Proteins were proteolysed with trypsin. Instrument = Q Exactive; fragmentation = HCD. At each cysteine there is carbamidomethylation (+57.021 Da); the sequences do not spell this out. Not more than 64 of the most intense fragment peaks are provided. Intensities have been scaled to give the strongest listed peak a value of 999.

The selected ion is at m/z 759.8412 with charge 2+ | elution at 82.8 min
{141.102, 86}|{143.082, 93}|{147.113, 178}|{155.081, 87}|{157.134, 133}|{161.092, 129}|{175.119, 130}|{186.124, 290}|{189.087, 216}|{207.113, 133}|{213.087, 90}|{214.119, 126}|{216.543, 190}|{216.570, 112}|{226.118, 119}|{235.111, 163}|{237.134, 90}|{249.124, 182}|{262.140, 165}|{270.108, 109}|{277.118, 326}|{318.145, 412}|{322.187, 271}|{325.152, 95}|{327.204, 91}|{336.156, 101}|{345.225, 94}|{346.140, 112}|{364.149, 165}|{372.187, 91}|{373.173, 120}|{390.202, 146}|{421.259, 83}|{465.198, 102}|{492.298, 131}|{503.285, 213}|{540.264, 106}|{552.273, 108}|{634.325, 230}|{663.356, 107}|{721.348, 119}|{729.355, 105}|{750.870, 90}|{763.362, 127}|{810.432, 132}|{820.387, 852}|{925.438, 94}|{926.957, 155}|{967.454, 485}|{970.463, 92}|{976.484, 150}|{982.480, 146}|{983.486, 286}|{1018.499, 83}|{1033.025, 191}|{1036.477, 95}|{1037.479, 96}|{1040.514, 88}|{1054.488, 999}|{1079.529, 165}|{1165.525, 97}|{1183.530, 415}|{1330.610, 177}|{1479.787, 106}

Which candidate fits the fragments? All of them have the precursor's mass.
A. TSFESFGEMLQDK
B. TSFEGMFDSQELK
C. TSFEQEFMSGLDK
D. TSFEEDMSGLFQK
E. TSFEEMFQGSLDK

Best fit: A
Matched b and y ions per candidate: 14 for A, 7 for B, 8 for C, 9 for D and 9 for E.

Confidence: 0.99
Fragment matches: 147.113 y1 | 161.092 a2 | 189.087 b2 | 249.124 internal FE-CO | 262.140 y2 | 277.118 internal FE | 318.145 b3-H2O | 336.156 b3 | 346.140 internal SFE-H2O | 364.149 internal SFE | 372.187 y3-H2O | 373.173 y3-NH3 | 390.202 y3 | 465.198 b4 | 503.285 y4 | 634.325 y5 | 763.362 y6 | 820.387 y7 | 967.454 y8 | 1036.477 y9-H2O | 1037.479 y9-H2O iso1 | 1054.488 y9 | 1165.525 y10-H2O | 1183.530 y10 | 1330.610 y11